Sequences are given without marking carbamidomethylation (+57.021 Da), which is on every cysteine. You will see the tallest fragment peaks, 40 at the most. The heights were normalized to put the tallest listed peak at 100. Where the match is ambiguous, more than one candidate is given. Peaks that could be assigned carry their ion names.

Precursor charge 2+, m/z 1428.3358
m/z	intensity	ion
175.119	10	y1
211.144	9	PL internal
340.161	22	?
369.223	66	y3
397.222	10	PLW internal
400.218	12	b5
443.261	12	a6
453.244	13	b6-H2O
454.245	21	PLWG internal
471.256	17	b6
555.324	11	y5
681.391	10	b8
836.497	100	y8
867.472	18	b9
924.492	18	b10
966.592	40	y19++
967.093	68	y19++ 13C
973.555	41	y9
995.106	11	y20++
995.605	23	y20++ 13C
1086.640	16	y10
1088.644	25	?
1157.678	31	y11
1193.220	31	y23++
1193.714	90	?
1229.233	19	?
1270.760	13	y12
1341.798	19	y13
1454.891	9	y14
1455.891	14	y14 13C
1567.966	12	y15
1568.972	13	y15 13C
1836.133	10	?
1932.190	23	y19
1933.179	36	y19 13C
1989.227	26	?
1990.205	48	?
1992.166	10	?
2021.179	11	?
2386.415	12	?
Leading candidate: GLSAAAPLWGPPGLLLAIALHPALSVPPR
Est. probability: 99%
Calculated mass: 2854.6585 Da
Error: -0.5 ppm
Matched intensity: 73%
Cleavages seen: 16 of 28
From protein: FAD-dependent oxidoreductase domain-containing protein 2 (FOXRED2, Q8IWF2)
Protein positions: 2-30
Organism: Homo sapiens
Observed mass: 2854.657 Da

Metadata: Taxon: Homo sapiens. Peptides were generated by digestion with trypsin. Tandem mass spectra were obtained by HCD.